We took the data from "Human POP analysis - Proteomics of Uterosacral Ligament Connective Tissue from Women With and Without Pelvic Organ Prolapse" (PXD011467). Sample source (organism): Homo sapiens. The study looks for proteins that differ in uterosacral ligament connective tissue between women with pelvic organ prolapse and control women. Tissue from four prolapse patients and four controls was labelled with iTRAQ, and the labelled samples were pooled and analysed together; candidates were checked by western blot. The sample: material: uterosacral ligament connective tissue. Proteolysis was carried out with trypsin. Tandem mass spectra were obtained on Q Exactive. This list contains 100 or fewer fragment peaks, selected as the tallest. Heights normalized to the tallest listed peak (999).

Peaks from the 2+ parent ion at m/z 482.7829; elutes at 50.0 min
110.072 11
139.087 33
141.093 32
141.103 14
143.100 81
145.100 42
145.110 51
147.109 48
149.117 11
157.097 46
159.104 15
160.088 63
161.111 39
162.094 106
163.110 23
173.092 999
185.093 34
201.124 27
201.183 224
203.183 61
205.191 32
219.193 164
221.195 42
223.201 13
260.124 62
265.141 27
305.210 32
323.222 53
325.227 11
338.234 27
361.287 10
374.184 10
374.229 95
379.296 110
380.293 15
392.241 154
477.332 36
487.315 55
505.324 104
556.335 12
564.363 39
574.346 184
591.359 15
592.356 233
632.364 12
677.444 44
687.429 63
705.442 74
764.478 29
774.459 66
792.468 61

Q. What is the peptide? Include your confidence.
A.
* [+304.2054]-SLSLSPG (prob. 95%)

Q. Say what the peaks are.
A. y2 at 173.092, b3 at 592.356, b3-H2O at 574.346, b1 at 392.241, b2 at 505.324, b4 at 705.442, b5-H2O at 774.459, b4-H2O at 687.429, y3 at 260.124, b5 at 792.468, b2-H2O at 487.315, internal SP-CO at 157.097, a4 at 677.444, a3 at 564.363, a2 at 477.332, internal SP at 185.093, cleaved tag at 305.210, a5 at 764.478, internal LS at 201.124

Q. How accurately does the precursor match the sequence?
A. From the calculated m/z, 482.7845, an error of -3.2 ppm follows.

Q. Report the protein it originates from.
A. WD repeat-containing protein 90 (WDR90, Q96KV7), residues 1681 to 1687 (shared; other genes: 3).

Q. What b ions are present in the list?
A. b1, b2, b3, b4 and b5.